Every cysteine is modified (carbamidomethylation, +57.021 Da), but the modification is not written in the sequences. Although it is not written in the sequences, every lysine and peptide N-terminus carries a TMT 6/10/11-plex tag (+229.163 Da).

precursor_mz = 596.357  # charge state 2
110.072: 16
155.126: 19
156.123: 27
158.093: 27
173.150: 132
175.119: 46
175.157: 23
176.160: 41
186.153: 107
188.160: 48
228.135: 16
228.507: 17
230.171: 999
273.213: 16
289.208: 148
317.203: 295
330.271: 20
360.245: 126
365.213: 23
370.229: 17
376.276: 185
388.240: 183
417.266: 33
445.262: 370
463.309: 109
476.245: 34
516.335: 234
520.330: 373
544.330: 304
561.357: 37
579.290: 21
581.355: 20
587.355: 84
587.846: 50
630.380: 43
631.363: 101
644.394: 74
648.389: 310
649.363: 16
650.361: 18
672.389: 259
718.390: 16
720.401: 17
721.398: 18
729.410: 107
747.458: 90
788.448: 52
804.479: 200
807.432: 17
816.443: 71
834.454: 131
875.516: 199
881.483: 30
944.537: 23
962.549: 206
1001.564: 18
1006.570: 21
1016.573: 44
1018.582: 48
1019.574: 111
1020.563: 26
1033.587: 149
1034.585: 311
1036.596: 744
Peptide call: SAGVQGSK
Confidence in the match: high
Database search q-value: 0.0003 | Organism: Saccharomyces cerevisiae | Precursor neutral mass: 1190.699 Da | Order not shown by the fragments: none
Labelled peaks: cleaved tag (230.171); y3 (520.330); b3 (445.262); y4 (648.389); b4 (544.330); b1 (317.203); b5 (672.389); a4 (516.335); y6 (804.479); y7 (875.516); y1 (376.276); b2 (388.240); a1 (289.208); a2 (360.245); y2 (463.309); b6 (729.410); y4-NH3 (631.363); y5 (747.458); precursor-H2O++ (587.355); a5 (644.394); b7 (816.443); a7 (788.448); precursor-NH3++ (587.846); y4-H2O (630.380); a3 (417.266); b2-H2O (370.229); int(VQ) (228.135)

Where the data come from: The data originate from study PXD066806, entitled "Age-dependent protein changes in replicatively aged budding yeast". The specimen is from Saccharomyces cerevisiae. Experimental condition: strain: BY4743 (diploid); material: isolated nuclei. The proteins had been digested by trypsin. Instrument for these spectra: Q Exactive.